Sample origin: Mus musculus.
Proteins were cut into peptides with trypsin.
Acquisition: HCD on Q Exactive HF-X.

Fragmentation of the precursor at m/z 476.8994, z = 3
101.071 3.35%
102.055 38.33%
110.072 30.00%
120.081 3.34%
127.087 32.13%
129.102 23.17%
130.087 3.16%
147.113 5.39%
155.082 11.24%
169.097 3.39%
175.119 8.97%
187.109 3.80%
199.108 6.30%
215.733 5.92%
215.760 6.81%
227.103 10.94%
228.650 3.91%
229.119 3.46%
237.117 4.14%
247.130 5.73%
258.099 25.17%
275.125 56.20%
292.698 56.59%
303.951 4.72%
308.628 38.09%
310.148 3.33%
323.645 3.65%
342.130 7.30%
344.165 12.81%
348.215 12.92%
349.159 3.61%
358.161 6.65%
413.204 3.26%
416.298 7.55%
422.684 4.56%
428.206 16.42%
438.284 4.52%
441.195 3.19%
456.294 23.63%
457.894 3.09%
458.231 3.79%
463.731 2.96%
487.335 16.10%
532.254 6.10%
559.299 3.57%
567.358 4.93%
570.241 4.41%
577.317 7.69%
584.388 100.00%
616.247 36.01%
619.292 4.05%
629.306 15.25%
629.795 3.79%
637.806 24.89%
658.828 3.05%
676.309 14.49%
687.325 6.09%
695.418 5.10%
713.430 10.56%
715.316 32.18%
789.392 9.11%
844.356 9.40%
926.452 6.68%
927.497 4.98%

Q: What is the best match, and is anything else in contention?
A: {"GPPNHHLGPMSER": "high, 99%"}

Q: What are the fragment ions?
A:
102.06  imm E
110.07  imm H
127.09  a2
155.08  b2
175.12  y1
310.15  y5(2+)
457.89  y12(3+)
458.23  y12(3+) M+1
463.73  y8(2+)
532.25  y9(2+)
619.29  y5
637.81  y11(2+)
676.31  y6
789.39  y7
926.45  y8
Probably co-isolated: HHPEDVEPALRK, 3+, precursor 476.58. Ions: y1 147.11, b2 275.13, y3 416.30, y4 487.34, y5 584.39, b5 616.25, y6 713.43, b6 715.32, b7 844.36